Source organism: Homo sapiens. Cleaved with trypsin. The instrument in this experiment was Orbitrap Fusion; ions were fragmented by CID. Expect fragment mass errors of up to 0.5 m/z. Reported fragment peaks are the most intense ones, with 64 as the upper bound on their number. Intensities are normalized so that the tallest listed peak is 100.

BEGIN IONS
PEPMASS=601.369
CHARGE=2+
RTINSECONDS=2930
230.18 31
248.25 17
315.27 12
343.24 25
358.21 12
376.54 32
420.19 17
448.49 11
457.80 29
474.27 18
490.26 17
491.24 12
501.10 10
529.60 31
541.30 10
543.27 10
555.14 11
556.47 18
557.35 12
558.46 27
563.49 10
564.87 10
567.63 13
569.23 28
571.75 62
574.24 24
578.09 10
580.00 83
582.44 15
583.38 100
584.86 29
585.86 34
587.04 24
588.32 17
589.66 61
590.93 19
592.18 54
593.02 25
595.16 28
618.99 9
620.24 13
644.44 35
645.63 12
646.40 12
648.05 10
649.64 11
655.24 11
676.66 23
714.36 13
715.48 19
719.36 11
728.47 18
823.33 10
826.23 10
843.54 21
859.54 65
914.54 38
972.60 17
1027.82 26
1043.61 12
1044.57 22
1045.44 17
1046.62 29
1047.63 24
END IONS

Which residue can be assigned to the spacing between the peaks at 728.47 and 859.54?
Delta = 131.07; match: methionine (M) (residue mass 131.04).

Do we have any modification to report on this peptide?
Yes, modified as follows: a TMT 6/10/11-plex tag on the N-terminus and acetylation on K3.

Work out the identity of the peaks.
558.46 is y5+, 728.47 is y6+ +K(ac), 859.54 is y7+ +M, 343.24 is b1+ +(tmt)-I, 474.27 is b2+ +M, 644.44 is b3+ +K(ac), 715.48 is b4+ +A, 843.54 is b5+ +Q, 914.54 is b6+ +A, 541.30 is y5-NH3+, 315.27 is a1+, 592.18 is p-H2O++, 645.63 is b3+ 13C

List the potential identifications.
(tmt)-IMK(ac)AQALR
Reliability: very strong, 99%

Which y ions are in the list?
y5, y6 and y7.

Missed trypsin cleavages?
Missed cleavages: none.